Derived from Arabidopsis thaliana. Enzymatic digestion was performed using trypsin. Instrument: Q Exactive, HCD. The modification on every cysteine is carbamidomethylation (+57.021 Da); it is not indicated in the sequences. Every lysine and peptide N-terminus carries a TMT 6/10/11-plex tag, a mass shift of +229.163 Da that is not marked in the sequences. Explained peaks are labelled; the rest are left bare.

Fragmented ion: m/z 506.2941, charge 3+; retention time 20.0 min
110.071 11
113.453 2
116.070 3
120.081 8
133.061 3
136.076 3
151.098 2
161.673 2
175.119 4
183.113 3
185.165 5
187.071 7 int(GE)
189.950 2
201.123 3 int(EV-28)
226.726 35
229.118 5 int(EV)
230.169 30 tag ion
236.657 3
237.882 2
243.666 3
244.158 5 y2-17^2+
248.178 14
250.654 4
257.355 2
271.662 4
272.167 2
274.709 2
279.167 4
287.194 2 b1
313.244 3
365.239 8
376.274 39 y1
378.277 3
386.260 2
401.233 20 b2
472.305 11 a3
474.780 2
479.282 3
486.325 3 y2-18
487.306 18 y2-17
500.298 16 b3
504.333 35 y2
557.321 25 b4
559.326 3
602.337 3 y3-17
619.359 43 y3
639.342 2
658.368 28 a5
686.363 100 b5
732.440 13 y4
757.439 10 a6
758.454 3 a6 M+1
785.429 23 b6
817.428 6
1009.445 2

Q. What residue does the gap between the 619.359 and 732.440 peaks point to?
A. Spacing 113.081 -> leucine or isoleucine (L/I), residue mass 113.084.

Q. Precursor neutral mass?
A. 1515.860 Da. Working: subtract the proton mass 1.00728 from the m/z, then multiply by 3.

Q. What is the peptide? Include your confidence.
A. GNVGEVLDQK [99%]

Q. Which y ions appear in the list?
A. y1, y2, y3 and y4.